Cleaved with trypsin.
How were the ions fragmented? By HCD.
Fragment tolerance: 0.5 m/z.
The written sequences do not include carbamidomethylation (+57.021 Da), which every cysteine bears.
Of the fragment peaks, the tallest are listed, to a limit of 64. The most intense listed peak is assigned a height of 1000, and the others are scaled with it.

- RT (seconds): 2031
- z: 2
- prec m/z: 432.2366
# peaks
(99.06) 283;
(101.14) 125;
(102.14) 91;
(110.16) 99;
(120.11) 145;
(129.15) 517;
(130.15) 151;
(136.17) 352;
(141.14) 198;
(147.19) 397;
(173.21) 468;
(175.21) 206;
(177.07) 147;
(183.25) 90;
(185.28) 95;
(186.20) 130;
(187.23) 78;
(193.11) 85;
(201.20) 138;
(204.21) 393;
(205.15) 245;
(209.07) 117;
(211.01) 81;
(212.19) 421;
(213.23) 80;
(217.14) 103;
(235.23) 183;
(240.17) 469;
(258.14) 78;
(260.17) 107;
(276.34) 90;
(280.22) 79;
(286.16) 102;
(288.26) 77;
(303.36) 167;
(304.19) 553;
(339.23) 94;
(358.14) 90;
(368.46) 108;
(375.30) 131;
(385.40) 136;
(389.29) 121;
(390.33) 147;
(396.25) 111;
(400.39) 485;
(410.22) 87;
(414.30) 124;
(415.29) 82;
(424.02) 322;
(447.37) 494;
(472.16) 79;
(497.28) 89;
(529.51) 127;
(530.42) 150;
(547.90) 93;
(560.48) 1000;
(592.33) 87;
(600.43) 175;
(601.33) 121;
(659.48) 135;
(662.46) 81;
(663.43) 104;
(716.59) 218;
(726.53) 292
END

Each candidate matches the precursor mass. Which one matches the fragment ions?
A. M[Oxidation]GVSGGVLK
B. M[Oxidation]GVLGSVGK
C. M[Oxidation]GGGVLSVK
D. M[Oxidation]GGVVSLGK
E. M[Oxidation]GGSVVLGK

Answer: B, M[Oxidation]GVLGSVGK. b and y ions matched: 9 for A, 11 for B, 4 for C, 5 for D and 7 for E.

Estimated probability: 0.99
Annotation: 147.19 = y1+ +K | 204.21 = y2+ +G | 303.36 = y3+ +V | 390.33 = y4+ +S | 447.37 = y5+ +G | 560.48 = y6+ +L | 659.48 = y7+ +V | 716.59 = y8+ +G | 205.15 = b2+ +M[Oxidation]G | 304.19 = b3+ +V | 129.15 = y1-H2O+ | 186.20 = y2-H2O+ | 286.16 = b3-H2O+ | 120.11 = a1+ | 177.07 = a2+